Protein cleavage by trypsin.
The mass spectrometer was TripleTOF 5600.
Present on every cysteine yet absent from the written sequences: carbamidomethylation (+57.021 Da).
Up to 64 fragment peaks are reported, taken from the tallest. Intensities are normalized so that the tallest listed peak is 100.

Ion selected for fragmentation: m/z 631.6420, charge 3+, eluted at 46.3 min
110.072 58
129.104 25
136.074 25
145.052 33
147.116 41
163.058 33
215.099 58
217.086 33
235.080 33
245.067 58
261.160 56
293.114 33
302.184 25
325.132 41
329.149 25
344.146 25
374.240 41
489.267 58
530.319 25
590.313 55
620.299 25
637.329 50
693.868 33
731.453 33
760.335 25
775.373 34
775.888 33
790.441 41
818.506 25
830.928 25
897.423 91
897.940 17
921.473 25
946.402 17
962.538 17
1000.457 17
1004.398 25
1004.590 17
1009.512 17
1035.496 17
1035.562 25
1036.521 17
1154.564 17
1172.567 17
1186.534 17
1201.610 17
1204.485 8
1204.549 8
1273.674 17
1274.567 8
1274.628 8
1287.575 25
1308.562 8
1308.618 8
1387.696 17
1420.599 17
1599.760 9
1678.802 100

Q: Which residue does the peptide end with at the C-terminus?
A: K (lysine).

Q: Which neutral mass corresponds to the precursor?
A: It is 1891.904 Da, since (m/z − 1.00728) × 3 gives that value.

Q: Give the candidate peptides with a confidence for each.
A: VDEYITHNMSLTDINK - 0.99

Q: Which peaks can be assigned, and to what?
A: 110.072 H immonium, 136.074 Y immonium, 215.099 b2, 261.160 y2, 293.114 EY internal, 344.146 b3, 374.240 y3, 489.267 y4, 590.313 y5, 620.299 b5, 693.868 y12(2+), 760.335 b13(2+), 775.373 y13(2+), 790.441 y7, 897.423 y15(2+), 921.473 y8, 1035.496 y9, 1154.564 y10-H2O, 1172.567 y10, 1678.802 y14

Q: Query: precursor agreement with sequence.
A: Calculated m/z: 631.6401; error: +3.0 ppm.

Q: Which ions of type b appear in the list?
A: b2, b3, b5 and b13.

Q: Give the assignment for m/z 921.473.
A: The signal at m/z 921.473 is annotated y8: the last 8 residues (MSLTDINK), charge 1+.